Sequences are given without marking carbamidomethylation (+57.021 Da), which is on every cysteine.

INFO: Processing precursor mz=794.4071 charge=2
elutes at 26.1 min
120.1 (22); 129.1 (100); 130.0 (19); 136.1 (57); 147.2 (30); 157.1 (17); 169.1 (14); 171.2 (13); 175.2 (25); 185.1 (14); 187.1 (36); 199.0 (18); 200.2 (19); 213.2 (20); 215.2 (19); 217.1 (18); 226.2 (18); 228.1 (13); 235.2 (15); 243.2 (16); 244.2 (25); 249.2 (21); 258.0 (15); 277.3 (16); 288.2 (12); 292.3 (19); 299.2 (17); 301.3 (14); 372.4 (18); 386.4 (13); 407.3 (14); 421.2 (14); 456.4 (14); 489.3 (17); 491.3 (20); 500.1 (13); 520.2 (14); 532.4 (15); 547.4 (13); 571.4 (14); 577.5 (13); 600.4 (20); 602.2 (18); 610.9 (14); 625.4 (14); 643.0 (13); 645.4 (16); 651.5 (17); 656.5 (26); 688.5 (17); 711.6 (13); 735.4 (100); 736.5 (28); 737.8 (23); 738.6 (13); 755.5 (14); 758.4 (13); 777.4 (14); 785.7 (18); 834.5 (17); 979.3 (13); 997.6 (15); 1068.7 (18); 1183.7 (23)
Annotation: 120.1 [imm. F] | 129.1 [y1-H2O] | 136.1 [imm. Y] | 147.2 [y1] | 249.2 [a2] | 277.3 [b2] | 491.3 [y4] | 520.2 [b4] | 656.5 [y11++] | 735.4 [y6] | 785.7 [prec-H2O++] | 834.5 [y7] | 997.6 [y8] | 1068.7 [y9] | 1183.7 [y10]
Peptide call: IYKDAYVPFSQEK (confident)
Molecular formula: C75H110N16O22
Calculated mass: 1586.7981 Da
Error: +1.0 ppm
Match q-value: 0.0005
Protein match: Flagellar biosynthetic protein FliP (fliP, P57184)
Location: 242-254

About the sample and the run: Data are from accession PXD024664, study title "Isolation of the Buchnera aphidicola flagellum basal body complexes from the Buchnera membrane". The biological source of the sample is Buchnera aphidicola str. APS (Acyrthosiphon pisum). Conditions of this sample: strain: APS (symbiont of Acyrthosiphon pisum); material: Buchnera cells isolated from pea aphids; host: Acyrthosiphon pisum line LSR1, 4th instar. Proteins were digested with trypsin. The instrument was Orbitrap Fusion. Fragments were measured at unit resolution, so match them within 0.5 m/z.